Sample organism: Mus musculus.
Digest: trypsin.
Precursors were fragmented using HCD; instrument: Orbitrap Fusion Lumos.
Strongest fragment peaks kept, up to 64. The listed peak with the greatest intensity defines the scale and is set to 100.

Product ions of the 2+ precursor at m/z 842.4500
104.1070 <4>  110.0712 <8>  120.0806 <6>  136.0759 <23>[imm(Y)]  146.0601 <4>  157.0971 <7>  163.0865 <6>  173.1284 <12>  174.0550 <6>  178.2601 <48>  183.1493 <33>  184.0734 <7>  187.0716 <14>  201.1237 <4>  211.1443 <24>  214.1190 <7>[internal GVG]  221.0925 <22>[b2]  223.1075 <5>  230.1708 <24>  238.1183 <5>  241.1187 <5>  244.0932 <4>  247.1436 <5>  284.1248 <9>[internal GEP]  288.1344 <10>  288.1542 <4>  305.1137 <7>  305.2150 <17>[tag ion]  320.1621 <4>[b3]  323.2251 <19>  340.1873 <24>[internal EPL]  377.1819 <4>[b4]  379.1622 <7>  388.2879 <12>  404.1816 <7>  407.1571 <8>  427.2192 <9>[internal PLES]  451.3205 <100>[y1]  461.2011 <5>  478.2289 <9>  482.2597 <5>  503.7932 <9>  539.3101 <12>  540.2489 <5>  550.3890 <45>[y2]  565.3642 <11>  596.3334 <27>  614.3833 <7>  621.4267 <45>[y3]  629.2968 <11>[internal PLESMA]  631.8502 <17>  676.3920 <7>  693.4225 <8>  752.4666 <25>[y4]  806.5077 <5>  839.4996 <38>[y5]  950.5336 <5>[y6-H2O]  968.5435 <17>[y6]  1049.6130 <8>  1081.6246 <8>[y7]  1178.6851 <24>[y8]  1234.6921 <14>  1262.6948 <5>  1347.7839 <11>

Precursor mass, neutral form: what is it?
1682.885 Da, found by subtracting 1.00728 from the m/z and multiplying the difference by 2.

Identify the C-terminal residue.
The residue is lysine (K).

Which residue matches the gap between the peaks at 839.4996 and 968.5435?
A gap of 129.0439 fits glutamate (E), residue mass 129.0426.

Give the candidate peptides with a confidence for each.
YGVGEPLESMAVK[TMTpro], almost certain, 99%

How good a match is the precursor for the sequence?
Error -1.2 ppm vs. calculated m/z 842.4510.

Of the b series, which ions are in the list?
b2, b3 and b4.